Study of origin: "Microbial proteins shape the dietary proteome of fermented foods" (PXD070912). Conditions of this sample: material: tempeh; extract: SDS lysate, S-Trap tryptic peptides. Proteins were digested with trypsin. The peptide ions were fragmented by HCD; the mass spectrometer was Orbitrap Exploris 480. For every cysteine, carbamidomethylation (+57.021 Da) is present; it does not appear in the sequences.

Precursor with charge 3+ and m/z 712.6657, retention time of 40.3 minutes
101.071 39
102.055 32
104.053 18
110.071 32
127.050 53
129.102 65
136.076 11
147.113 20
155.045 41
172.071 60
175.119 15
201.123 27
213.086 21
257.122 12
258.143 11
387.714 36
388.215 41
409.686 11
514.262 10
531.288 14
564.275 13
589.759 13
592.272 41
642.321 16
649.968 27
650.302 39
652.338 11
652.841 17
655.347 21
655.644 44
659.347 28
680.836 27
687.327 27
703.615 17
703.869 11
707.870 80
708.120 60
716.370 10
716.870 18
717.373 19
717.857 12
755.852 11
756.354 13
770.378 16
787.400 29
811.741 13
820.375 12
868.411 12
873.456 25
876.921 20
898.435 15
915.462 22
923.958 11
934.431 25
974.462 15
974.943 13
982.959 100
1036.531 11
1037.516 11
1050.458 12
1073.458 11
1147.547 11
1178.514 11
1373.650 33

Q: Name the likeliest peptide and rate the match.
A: GNPDIEHPETMQQQQQQK
Probability: 0.99

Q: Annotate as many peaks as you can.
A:
- immonium Q, 101.071
- immonium E, 102.055
- immonium M, 104.053
- immonium H, 110.071
- y_1-H2O, 129.102
- y_1, 147.113
- b_2-NH3, 155.045
- b_2, 172.071
- y_2-NH3, 258.143
- y_4-NH3, 514.262
- y_4, 531.288
- int PDIEH, 592.272
- y_5-NH3, 642.321
- y_16^3+, 655.644
- y_5, 659.347
- y_11^2+, 687.327
- y_12^2+, 755.852
- y_12^2+ iso1, 756.354
- y_6-NH3, 770.378
- y_6, 787.400
- y_13^2+, 820.375
- y_14-NH3^2+, 868.411
- y_14^2+, 876.921
- y_7-NH3, 898.435
- y_7, 915.462
- y_15^2+, 934.431
- y_16^2+, 982.959
- b_10-NH3, 1073.458
- y_9, 1147.547
- y_11, 1373.650